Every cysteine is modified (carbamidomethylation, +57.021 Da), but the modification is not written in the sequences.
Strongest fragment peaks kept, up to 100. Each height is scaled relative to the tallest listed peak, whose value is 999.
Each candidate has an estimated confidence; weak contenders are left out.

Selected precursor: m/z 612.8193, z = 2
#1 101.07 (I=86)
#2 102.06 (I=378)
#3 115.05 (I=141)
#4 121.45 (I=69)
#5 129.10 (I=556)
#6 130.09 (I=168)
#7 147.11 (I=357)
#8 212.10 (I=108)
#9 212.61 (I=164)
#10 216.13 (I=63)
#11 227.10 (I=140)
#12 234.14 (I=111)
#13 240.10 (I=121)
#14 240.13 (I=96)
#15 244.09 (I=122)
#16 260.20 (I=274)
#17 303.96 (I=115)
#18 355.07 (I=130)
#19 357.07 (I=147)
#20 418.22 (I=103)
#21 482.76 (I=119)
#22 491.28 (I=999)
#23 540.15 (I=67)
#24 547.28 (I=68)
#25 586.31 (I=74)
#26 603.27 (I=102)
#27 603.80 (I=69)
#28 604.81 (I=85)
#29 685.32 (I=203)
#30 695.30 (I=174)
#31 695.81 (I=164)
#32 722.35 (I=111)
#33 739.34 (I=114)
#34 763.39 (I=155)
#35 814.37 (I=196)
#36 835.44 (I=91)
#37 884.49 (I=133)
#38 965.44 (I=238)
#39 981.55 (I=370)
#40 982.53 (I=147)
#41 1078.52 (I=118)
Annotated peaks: 147.11: y1 +K, 260.20: y2 +L, 884.49: y7, 981.55: y8 +P, 491.28: y8^2, 115.05: b2 +GG, 244.09: b3 +E, 739.34: b7, 965.44: b9 +PE, 1078.52: b10 +L, 129.10: y1-H2O, 130.09: y1-NH3, 482.76: y8-NH3^2, 547.28: y9-NH3^2, 212.10: int(PN), 227.10: int(EP), 722.35: int(PNQRPE), 101.07: immonium Q, 102.06: immonium E
Match: GGEPNQRPELK (confidence 99%)
Mods: none; Calculated mass: 1223.6258 Da; Mass error: -1.5 ppm; Cleavages seen: 6 of 10; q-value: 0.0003; Neutral mass: 1223.624 Da; Order not shown by the fragments: N5-R7, P8-E9

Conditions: The sample was sourced from Mus musculus. The proteins had been digested by trypsin. Mass spectrometer: Q Exactive HF. Fragmentation method: HCD.